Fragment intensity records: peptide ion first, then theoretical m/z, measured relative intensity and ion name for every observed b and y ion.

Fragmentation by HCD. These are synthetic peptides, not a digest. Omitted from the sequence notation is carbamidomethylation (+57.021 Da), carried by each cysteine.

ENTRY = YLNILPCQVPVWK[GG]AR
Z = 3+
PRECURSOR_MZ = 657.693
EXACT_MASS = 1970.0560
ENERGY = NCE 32
mass,norm. int.,assignment
175.119,4,y1
246.156,2,y2
277.155,9,b2
391.198,15,b3
435.751,10,y6²⁺
485.285,1,y7²⁺
488.294,4,y3
504.282,12,b4
617.366,10,b5
674.373,18,y4
677.856,12,y10²⁺
734.398,5,y11²⁺
773.442,7,y5
870.494,100,y6
874.449,2,b7
969.563,7,y7
1097.621,5,y8
1257.652,2,y9
1354.705,11,y10
//

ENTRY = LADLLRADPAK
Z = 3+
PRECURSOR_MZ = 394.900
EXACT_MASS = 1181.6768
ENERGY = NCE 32
mass,norm. int.,assignment
147.113,56,y1
185.128,12,b2
218.150,29,y2
300.155,9,b3
315.203,100,y3
413.239,1,b4
442.272,6,y8²⁺
499.785,7,y9²⁺
501.267,1,y5
535.304,14,y10²⁺
657.368,3,y6
770.452,3,y7
868.489,2,b8
883.536,1,y8
//

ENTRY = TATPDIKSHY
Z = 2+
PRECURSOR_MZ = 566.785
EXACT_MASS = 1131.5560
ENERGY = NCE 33
mass,norm. int.,assignment
173.092,90,b2
182.081,15,y1
274.140,22,b3
319.140,20,y2
324.179,3,y5²⁺
381.693,5,y6²⁺
406.172,24,y3
430.219,84,y7²⁺
476.248,4,b9²⁺
480.743,36,y8²⁺
534.267,20,y4
647.351,28,y5
762.378,21,y6
859.431,100,y7
960.479,17,y8
//

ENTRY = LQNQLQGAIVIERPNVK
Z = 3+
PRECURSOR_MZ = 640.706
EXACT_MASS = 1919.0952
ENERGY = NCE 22
mass,norm. int.,assignment
242.150,43,b2
356.193,4,b3
484.251,6,b4
597.336,11,b5
598.362,13,y11²⁺
662.391,23,y12²⁺
718.933,21,y13²⁺
782.962,11,y14²⁺
839.984,100,y15²⁺
//

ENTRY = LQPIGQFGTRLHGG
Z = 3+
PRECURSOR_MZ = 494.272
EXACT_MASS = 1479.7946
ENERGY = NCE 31
mass,norm. int.,assignment
242.150,35,b2
270.120,5,y3
383.204,2,y4
422.725,2,y8²⁺
486.754,1,y9²⁺
515.265,28,y10²⁺
539.305,2,y5
571.807,15,y11²⁺
620.333,100,y12²⁺
640.353,2,y6
697.374,13,y7
844.442,13,y8
972.501,2,y9
1029.522,24,y10
1142.607,3,y11
//

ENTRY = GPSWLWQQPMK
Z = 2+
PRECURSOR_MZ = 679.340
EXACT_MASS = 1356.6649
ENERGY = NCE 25
mass,norm. int.,assignment
147.113,14,y1
155.081,13,b2
242.114,13,b3
375.206,41,y3
428.193,13,b4
503.265,16,y4
541.277,22,b5
558.787,8,y8²⁺
631.323,25,y5
650.829,8,y10²⁺
727.356,9,b6
817.403,100,y6
855.415,4,b7
930.487,61,y7
983.473,15,b8
1116.566,19,y8
1203.598,19,y9
1211.567,3,b10
//

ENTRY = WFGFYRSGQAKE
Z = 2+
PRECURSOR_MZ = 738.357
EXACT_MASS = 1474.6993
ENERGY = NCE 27
mass,norm. int.,assignment
148.060,2,y1
276.155,37,y2
334.155,34,b2
347.193,15,y3
391.176,17,b3
475.251,3,y4
532.273,4,y5
538.245,5,b4
571.783,37,y10²⁺
600.783,3,b10²⁺
619.305,7,y6
645.317,37,y11²⁺
664.830,21,b11²⁺
775.406,8,y7
857.409,7,b6
938.469,23,y8
944.441,3,b7
1001.463,5,b8
1085.537,11,y9
1129.521,18,b9
1142.559,100,y10
1200.558,31,b10
1289.627,21,y11
//

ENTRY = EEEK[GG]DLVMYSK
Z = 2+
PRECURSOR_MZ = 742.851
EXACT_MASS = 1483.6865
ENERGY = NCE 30
mass,norm. int.,assignment
147.113,21,y1
234.145,86,y2
259.092,13,b2
397.208,69,y3
528.249,100,y4
549.287,12,y8²⁺
613.808,11,y9²⁺
627.317,42,y5
630.273,3,b4
678.329,3,y10²⁺
740.401,27,y6
745.300,2,b5
855.428,72,y7
858.384,4,b6
957.452,6,b7
1088.493,6,b8
1097.566,23,y8
1226.609,15,y9
1251.556,3,b9
//

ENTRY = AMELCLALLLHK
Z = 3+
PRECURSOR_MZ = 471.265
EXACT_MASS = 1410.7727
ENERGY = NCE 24
mass,norm. int.,assignment
147.113,10,y1
203.085,38,b2
255.674,3,y4²⁺
284.172,14,y2
312.216,5,y5²⁺
332.127,12,b3
347.734,6,y6²⁺
397.256,13,y3
404.276,4,y7²⁺
445.212,5,b4
484.292,43,y8²⁺
510.340,18,y4
540.834,36,y9²⁺
605.242,10,b5
605.355,100,y10²⁺
623.424,31,y5
670.875,42,y11²⁺
694.461,63,y6
718.326,6,b6
789.363,5,b7
807.545,23,y7
967.576,23,y8
1080.660,2,y9
//

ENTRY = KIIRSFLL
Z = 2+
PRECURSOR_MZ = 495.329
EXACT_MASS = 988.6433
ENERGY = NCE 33
mass,norm. int.,assignment
132.102,18,y1
242.186,4,b2
245.186,10,y2
373.240,12,b6²⁺
429.782,17,b7²⁺
511.371,4,b4
598.404,3,b5
635.388,13,y5
745.472,27,b6
748.472,100,y6
858.556,21,b7
861.556,76,y7
//

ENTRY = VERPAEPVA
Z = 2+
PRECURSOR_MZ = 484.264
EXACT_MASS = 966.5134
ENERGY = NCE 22
mass,norm. int.,assignment
229.118,3,b2
286.176,20,y3
341.680,4,b6²⁺
385.219,3,b3
390.206,100,b7²⁺
439.740,32,b8²⁺
553.309,2,b5
583.309,2,y6
682.352,56,b6
739.410,3,y7
779.405,4,b7
878.473,4,b8
//

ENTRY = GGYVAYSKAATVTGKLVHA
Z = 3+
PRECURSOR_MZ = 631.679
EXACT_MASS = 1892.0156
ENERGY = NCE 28
mass,norm. int.,assignment
114.061,10,y2²⁺
115.050,16,b2
227.114,39,y2
278.114,61,b3
326.182,22,y3
363.219,13,y7²⁺
377.182,32,b4
412.753,31,y8²⁺
439.266,6,y4
448.219,68,b5
534.314,9,y11²⁺
535.269,31,b11²⁺
567.361,7,y5
598.362,41,y12²⁺
624.383,21,y6
641.878,27,y13²⁺
723.409,56,y14²⁺
725.430,33,y7
758.928,100,y15²⁺
808.462,43,y16²⁺
824.499,100,y8
902.491,8,b18²⁺
925.547,16,y9
996.584,7,y10
1067.621,17,y11
1069.531,22,b11
//

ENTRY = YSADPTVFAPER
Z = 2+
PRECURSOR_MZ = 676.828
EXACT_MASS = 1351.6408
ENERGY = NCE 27
mass,norm. int.,assignment
175.119,3,y1
251.103,28,b2
322.140,3,b3
401.214,16,y3
437.167,35,b4
458.748,37,y8²⁺
472.251,15,y4
516.261,3,y9²⁺
534.219,1,b5
619.320,42,y5
635.267,2,b6
718.388,11,y6
734.336,6,b7
819.436,10,y7
881.404,2,b8
916.489,100,y8
952.441,2,b9
1031.516,20,y9
1102.553,23,y10
1189.585,9,y11
//

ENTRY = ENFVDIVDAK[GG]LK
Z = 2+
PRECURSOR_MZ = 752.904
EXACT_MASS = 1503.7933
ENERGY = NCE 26
mass,norm. int.,assignment
147.113,6,y1
244.093,36,b2
260.197,8,y2
391.161,58,b3
490.230,17,b4
502.335,9,y3
508.293,1,y8²⁺
557.827,4,y9²⁺
573.372,18,y4
605.257,13,b5
631.361,14,y10²⁺
688.399,50,y5
718.341,13,b6
787.467,75,y6
817.409,4,b7
900.551,31,y7
932.436,2,b8
1003.473,1,b9
1015.578,100,y8
1114.647,35,y9
1245.611,1,b10
1261.715,11,y10
1358.695,2,b11
//